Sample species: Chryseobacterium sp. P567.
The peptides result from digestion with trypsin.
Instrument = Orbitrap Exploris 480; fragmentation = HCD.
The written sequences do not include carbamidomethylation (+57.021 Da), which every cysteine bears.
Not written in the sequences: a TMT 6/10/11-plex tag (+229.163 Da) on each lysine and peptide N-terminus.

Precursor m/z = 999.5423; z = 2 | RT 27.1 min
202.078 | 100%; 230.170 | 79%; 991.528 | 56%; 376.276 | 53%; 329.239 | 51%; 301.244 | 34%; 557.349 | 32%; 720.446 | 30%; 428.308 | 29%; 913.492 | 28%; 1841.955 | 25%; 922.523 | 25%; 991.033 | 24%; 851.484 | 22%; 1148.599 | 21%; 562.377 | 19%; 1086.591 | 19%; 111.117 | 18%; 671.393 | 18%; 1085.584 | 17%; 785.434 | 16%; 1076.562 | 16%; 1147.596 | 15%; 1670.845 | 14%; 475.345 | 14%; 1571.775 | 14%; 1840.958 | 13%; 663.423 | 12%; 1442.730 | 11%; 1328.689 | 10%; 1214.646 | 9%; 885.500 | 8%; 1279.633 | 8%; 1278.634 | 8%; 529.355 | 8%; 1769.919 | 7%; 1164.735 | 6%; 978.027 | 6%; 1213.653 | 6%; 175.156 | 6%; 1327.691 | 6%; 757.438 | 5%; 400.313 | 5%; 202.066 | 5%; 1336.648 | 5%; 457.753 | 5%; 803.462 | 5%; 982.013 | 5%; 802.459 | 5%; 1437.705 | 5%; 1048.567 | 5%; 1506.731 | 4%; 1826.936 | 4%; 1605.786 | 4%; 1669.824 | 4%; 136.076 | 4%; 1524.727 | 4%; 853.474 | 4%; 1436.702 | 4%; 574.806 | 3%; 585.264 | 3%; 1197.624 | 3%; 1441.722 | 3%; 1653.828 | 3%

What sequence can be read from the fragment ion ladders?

The precursor ion (m/z 999.5423, charge 2+) has a neutral mass of 1997.070 Da.

y-ion ladder, read starting at the C-terminus, from H2O plus a proton (19.018):
y1 376.276: +357.258 = K(+229.16)
y2 475.345: +99.069 = V
y3 562.377: +87.032 = S
y4 663.423: +101.046 = T
y5 720.446: +57.023 = G
y6 851.484: +131.038 = M
y7 922.523: +71.039 = A
y8 1085.584: +163.061 = Y
y9 1213.653: +128.069 = Q
y10 1327.691: +114.038 = N
y11 1441.722: +114.031 = N
y13 1669.824: +228.102 = a gap that could be D + L/I, or E + V, or M + P, or N + N
Step from the final y ion to the whole peptide (MH+): 328.25 = V with the terminal +229.16

The b series is read from the N-terminus and starts from a proton (1.007):
b1 329.239: +328.232 = V with the terminal +229.16
b2 428.308: +99.069 = V
b3 557.349: +129.041 = E
b4 671.393: +114.044 = N
b5 785.434: +114.041 = N
b6 913.492: +128.058 = Q
b7 1076.562: +163.070 = Y
b8 1147.596: +71.034 = A
b9 1278.634: +131.038 = M
b11 1436.702: +158.068 = a gap that could be A + S, or G + T
Between the last b ion and the whole peptide (MH+ - H2O): 543.36 = a gap that this step does not resolve

The peptide that matches is VVENNQYAMGTSVK, with a calculated mass of 1997.066 Da.

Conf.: 99%
Peak assignments:
y1	376.276
y2	475.345
y3	562.377
y4	663.423
y5	720.446
y6	851.484
y7	922.523
y8	1085.584
y9	1213.653
y10	1327.691
y11	1441.722
y13	1669.824
b1	329.239
b2	428.308
b3	557.349
b4	671.393
b5	785.434
b6	913.492
b7	1076.562
b8	1147.596
b9	1278.634
b11	1436.702
b13-NH3	1605.786
a1	301.244
a2	400.313
a3	529.355
a5	757.438
a6	885.500
a7	1048.567
precursor-NH3²⁺	991.033
imm. Y	136.076
intact tag	230.170
precursor-NH3²⁺ iso1	991.528
y8 iso1	1086.591
b8 iso1	1148.599
y9 iso1	1214.646
b9 iso1	1279.633
b11 iso1	1437.705